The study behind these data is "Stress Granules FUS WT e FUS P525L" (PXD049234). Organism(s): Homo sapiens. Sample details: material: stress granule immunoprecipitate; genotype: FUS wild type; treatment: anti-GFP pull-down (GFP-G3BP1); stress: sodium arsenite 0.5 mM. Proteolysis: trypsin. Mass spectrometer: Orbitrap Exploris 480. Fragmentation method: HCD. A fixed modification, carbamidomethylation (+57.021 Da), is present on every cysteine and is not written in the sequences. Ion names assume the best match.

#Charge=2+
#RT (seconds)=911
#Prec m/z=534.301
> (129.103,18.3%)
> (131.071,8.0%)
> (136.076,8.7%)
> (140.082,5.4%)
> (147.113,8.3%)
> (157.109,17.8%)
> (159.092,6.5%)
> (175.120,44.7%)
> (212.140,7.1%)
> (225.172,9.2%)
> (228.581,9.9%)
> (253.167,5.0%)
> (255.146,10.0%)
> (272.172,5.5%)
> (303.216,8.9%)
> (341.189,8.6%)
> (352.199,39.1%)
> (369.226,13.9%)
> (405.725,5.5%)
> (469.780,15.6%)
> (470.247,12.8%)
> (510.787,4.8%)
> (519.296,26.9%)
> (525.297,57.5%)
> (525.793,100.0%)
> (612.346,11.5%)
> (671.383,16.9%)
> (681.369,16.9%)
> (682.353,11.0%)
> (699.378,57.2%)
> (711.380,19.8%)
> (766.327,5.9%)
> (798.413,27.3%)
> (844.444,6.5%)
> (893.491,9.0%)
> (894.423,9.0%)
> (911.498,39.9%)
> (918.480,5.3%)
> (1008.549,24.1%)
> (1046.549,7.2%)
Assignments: y1-H2O (157.109) | y1 (175.120) | b2-NH3 (253.167) | y2-NH3 (255.146) | y2 (272.172) | b7-H2O++ (341.189) | y3-NH3 (352.199) | y3 (369.226) | p-H2O++ (525.297) | p-NH3++ (525.793) | b6 (612.346) | a7 (671.383) | b7-H2O (681.369) | b7-NH3 (682.353) | b7 (699.378) | y7 (711.380) | y8 (798.413) | b9 (893.491) | y9 (911.498)
Best candidate: RLSPSASPPR, probability 99%
Theoretical neutral mass: 1066.5883 Da | Share of listed intensity explained: 71% | Cleavages seen: 7 of 9 | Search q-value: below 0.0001 | Measured neutral mass: 1066.587 Da | Order not shown by the fragments: P4-A6